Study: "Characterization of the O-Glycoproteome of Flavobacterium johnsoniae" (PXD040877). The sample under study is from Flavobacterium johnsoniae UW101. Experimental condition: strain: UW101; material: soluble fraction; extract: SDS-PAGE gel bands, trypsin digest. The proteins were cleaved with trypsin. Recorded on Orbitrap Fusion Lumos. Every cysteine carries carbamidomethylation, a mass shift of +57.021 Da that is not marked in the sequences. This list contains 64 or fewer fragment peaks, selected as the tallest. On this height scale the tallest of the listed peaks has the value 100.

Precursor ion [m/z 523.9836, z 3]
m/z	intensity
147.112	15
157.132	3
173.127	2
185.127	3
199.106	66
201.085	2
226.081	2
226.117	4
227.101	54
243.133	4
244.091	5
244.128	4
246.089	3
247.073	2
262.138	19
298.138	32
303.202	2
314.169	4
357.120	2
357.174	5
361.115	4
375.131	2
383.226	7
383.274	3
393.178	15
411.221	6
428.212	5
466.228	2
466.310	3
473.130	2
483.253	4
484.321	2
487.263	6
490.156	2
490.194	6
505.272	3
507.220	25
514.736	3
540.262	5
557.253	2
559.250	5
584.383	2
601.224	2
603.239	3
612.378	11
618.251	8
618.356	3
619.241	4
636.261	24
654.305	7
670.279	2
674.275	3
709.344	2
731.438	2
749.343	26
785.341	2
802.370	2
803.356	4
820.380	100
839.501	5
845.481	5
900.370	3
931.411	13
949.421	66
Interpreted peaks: y1 (147.112) | y3 (303.202) | y4 (505.272) | y5 (618.356) | y6 (731.438) | y7 (845.481) | b3 (383.274) | b4 (484.321) | b5 (612.378) | b7 (839.501) | y4-H2O (487.263) | b4-H2O (466.310) | a5 (584.383)
Leading candidate: RILTQLNLLW[+15.9949]GVK
Assignment confidence: 35%
Precursor neutral mass: 1568.929 Da